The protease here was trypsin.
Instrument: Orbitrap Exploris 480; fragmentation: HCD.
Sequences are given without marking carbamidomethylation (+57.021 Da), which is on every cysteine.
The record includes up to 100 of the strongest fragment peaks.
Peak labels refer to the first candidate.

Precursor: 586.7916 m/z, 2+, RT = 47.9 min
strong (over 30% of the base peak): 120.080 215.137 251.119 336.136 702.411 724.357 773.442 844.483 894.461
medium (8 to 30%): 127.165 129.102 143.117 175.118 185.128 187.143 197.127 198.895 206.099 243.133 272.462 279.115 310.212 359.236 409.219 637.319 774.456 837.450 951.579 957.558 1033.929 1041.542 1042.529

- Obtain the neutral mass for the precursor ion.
  1171.569 Da, the result of (m/z minus 1.00728) times 2.

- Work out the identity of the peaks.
  y(1)	175.118
y(3)	409.219
y(5)	637.319
y(6)	724.357
y(7)	837.450
y(8)	894.461
y(9)	1041.542
b(2)	279.115
b(3)	336.136
a(2)	251.119
Imm-F	120.080

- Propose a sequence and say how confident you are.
  MFGISIDSFR
Confidence: very high, 99%

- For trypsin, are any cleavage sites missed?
  Count: 0.

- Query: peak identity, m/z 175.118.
  Peak at m/z 175.118, assigned y(1): the last residue (R), charge 1+.